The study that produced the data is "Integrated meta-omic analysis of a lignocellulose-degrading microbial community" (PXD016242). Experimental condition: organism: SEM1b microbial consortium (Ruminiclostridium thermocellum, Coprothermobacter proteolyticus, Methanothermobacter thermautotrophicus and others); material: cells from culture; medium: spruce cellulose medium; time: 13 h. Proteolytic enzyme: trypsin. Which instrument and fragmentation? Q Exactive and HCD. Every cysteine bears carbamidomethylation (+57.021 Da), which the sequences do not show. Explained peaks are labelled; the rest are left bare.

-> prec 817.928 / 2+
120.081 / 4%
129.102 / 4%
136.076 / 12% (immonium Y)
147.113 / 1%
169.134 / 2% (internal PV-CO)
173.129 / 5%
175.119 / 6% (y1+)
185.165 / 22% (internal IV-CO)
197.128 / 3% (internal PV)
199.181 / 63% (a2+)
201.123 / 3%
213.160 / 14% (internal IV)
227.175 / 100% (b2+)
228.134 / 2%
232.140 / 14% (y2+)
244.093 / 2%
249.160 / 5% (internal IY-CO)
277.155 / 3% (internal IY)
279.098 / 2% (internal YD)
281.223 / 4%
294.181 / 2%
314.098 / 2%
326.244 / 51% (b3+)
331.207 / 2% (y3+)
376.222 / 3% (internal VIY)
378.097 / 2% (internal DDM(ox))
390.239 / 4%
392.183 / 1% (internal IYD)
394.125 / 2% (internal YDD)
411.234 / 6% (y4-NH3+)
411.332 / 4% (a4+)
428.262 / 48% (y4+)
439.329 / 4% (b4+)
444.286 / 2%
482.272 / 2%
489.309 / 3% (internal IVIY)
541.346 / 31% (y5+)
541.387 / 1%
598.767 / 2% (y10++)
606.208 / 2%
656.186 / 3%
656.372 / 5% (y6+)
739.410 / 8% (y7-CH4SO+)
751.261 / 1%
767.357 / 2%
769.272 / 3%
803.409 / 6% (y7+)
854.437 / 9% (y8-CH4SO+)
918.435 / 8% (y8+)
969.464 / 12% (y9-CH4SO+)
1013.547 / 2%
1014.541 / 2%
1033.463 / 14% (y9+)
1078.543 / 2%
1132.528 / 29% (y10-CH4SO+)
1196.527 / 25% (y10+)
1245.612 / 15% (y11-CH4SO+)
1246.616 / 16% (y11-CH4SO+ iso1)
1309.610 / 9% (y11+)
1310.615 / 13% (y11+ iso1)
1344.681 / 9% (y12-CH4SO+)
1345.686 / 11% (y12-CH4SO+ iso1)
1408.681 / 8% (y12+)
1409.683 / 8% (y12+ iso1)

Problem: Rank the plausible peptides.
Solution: LIVIYDDM(ox)DLPVGR
P(correct): 99%
Close rivals: n/a

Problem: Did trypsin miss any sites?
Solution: Zero missed sites.

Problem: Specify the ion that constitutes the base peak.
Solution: The peak at m/z 227.175 is assigned to b2+, which represents the first 2 residues (LI), charge 1+.

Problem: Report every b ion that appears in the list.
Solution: b2, b3 and b4.